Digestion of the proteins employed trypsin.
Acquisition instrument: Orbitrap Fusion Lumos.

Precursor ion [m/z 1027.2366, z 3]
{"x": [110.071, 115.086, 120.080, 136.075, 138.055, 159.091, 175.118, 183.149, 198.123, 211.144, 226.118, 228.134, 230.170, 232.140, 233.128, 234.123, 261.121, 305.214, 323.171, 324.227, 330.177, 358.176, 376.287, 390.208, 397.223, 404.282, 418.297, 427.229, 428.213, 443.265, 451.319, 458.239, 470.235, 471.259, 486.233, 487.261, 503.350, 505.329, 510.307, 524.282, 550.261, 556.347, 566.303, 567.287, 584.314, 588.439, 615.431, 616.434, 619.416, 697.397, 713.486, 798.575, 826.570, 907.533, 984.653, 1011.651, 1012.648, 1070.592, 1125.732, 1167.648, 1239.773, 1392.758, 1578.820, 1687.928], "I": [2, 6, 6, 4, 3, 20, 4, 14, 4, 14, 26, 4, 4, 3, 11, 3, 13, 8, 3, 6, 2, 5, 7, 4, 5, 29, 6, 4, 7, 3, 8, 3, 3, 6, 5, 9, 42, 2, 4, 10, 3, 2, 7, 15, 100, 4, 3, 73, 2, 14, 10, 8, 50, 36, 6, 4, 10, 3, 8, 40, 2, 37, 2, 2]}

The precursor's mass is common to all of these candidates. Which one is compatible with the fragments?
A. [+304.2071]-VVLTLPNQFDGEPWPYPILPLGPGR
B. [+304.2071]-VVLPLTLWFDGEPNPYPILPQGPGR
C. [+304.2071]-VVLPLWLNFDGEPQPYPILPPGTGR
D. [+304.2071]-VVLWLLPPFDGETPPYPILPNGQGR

Option C, [+304.2071]-VVLPLWLNFDGEPQPYPILPPGTGR.

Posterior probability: 99%
Ion assignments: {"175.118": "y1", "232.140": "y2", "390.208": "y4", "487.261": "y5", "584.314": "y6", "697.397": "y7", "907.533": "y9", "1070.592": "y10", "1167.648": "y11", "1392.758": "y13", "1578.820": "y15", "404.282": "b1", "503.350": "b2", "616.434": "b3", "713.486": "b4", "826.570": "b5", "1012.648": "b6", "1125.732": "b7", "1239.773": "b8", "1687.928": "b12", "470.235": "y5-NH3", "566.303": "y6-H2O", "567.287": "y6-NH3", "376.287": "a1", "588.439": "a3", "798.575": "a5", "984.653": "a6", "183.149": "LP-CO internal", "198.123": "PQ-CO internal", "211.144": "LP internal", "226.118": "PQ internal", "228.134": "LN internal", "233.128": "PY-CO internal", "261.121": "PY internal", "323.171": "PQP internal", "324.227": "LPL internal", "358.176": "PYP internal", "397.223": "PLW internal", "471.259": "PYPI internal", "486.233": "PQPY internal", "510.307": "LPLW internal", "120.080": "imm(F)", "136.075": "imm(Y)", "159.091": "imm(W)", "305.214": "whole tag"}